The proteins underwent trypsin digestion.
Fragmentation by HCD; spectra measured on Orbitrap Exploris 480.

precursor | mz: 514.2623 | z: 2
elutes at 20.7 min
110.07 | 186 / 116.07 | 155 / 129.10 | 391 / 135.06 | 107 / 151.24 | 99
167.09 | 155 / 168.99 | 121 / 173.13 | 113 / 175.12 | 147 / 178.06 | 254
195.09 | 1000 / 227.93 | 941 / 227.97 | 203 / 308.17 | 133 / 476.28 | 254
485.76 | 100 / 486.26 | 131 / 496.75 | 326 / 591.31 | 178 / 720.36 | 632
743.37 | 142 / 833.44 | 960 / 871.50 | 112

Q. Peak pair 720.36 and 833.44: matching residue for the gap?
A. Measured gap 113.08 versus residue mass 113.08: a match to leucine or isoleucine (L/I).

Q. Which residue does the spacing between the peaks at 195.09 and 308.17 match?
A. A gap of 113.08 fits leucine or isoleucine (L/I), residue mass 113.08.

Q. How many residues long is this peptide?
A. Residue count: 9.

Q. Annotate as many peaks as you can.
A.
ion	m/z
y1	175.12
y4	476.28
y5	591.31
y6	720.36
y7	833.44
y8++	485.76
b2	195.09
b3	308.17
a2	167.09
immonium H	110.07

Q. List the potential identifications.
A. {"GHLEDLTSR": "99%"}

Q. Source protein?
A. V-type proton ATPase subunit S1 (ATP6AP1, A0A0P6JF85, Heterocephalus glaber), residues 279 to 287; the same sequence is also encoded elsewhere (other genes: 1).

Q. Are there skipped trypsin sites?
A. No missed sites.

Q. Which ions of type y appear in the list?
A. y1, y4, y5, y6, y7 and y8.

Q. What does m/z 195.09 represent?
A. The signal at m/z 195.09 corresponds to b2, namely the first 2 residues (GH), charge 1+.